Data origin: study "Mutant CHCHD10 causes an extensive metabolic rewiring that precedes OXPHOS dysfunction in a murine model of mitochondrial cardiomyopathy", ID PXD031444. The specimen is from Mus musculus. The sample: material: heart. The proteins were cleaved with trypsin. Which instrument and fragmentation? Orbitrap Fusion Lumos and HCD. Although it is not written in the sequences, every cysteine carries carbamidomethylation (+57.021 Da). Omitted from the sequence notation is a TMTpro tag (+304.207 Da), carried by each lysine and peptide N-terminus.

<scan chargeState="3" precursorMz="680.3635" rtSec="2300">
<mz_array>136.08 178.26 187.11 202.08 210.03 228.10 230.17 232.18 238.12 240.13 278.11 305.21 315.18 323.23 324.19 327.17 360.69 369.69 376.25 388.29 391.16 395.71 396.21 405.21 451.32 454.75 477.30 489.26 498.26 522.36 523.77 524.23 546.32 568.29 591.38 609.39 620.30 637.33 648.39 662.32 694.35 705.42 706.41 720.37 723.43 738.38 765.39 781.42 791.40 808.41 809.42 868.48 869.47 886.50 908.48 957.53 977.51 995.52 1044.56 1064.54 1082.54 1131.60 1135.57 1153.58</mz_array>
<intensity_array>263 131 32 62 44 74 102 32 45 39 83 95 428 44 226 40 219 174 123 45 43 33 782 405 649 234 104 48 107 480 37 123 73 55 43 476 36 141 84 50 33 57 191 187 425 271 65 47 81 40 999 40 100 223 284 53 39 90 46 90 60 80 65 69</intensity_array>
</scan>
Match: ATCTAVSSAYNSAK
Confidence: confident, 99%
PTMs: only the fixed ones; Precursor error: +1.8 ppm; Bond coverage: 13 of 13; Observed mass: 2038.069 Da; Stretches of unproven order: none
Ions assigned: {"136.08": "imm. Y", "187.11": "internal-VS", "202.08": "internal-NS", "278.11": "internal-YN", "305.21": "whole tag", "376.25": "b1", "451.32": "y1", "477.30": "b2", "522.36": "y2", "591.38": "y3-H2O", "609.39": "y3", "637.33": "b3", "705.42": "y4-H2O", "706.41": "y4-NH3", "720.37": "b4-H2O", "723.43": "y4", "738.38": "b4", "781.42": "a5", "791.40": "b5-H2O", "809.42": "b5", "868.48": "y5-H2O", "869.47": "y5-NH3", "886.50": "y5", "908.48": "b6", "957.53": "y6", "977.51": "b7-H2O", "995.52": "b7", "1044.56": "y7", "1064.54": "b8-H2O", "1082.54": "b8", "1131.60": "y8", "1135.57": "b9-H2O", "1153.58": "b9"}